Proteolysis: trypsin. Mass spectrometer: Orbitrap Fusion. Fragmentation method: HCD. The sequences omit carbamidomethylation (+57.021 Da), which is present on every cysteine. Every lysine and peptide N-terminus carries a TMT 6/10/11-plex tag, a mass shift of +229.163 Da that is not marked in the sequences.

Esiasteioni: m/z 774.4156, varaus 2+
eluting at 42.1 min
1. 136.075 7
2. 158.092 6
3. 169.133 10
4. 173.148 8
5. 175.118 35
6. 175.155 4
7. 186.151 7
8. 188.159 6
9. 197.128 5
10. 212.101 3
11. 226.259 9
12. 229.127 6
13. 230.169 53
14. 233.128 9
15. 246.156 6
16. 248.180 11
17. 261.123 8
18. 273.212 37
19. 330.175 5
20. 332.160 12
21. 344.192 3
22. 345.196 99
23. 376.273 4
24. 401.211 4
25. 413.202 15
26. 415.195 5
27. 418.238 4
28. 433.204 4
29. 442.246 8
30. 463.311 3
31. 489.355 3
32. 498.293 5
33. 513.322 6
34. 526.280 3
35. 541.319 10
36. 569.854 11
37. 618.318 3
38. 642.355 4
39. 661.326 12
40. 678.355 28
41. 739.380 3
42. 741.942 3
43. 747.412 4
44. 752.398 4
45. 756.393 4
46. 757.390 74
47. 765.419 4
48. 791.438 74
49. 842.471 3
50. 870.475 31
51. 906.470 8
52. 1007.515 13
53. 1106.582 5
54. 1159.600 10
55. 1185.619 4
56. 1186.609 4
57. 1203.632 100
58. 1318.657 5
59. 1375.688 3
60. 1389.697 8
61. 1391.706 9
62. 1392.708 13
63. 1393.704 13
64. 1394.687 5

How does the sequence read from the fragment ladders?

With a charge of 2+, the precursor at m/z 774.4156 amounts to 1546.817 Da as a neutral molecule.

With water plus a proton (19.018) as the starting point, the y ladder from the C-terminus reads:
y1 175.118: +156.100 = R
y2 246.156: +71.038 = A
y4 418.238: +172.082 = tentatively A + T, order unknown
y6 678.355: +260.117 = tentatively L/I + M(+15.99), or P + Y, order unknown
y7 791.438: +113.083 = L/I
y8 906.470: +115.032 = D
y9 1007.515: +101.045 = T
y10 1106.582: +99.067 = V
y11 1203.632: +97.050 = P
From the last y ion up to MH+: 344.19 = D with the terminal +229.16

We read the b series from the N-terminus, starting from a proton (1.007):
b1 345.196: +344.189 = D with the terminal +229.16
b2 442.246: +97.050 = P
b3 541.319: +99.073 = V
b4 642.355: +101.036 = T
b5 757.390: +115.035 = D
b6 870.475: +113.085 = L/I

Partial sequence: DPVTDL{260.117}{172.082}AR. Any L could be I.

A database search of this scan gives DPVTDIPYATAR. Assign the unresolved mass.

The gap of 260.117 is PY, calculated 260.116.
The gap of 172.082 is AT, calculated 172.085.
The peptide's calculated mass is 1546.819 Da.

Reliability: 99%
Interpreted peaks: 1203.632 = y11+, 345.196 = b1+, 791.438 = y7+, 757.390 = b5+, 230.169 = whole tag, 175.118 = y1+, 870.475 = b6+, 678.355 = y6+, 413.202 = int PVTD, 1007.515 = y9+, 332.160 = int PYA, 661.326 = y6-NH3+, 169.133 = int PV-CO, 541.319 = b3+, 233.128 = int PY-CO, 261.123 = int PY, 906.470 = y8+, 442.246 = b2+, 136.075 = imm Y, 158.092 = y1-NH3+, 229.127 = y2-NH3+, 513.322 = a3+, 246.156 = y2+, 197.128 = int PV, 1106.582 = y10+, 330.175 = y3-NH3+, 1186.609 = y11-NH3+, 1185.619 = y11-H2O+, 433.204 = int PYAT, 765.419 = precursor-H2O++, 642.355 = b4+, 418.238 = y4+, 401.211 = y4-NH3+, 739.380 = b5-H2O+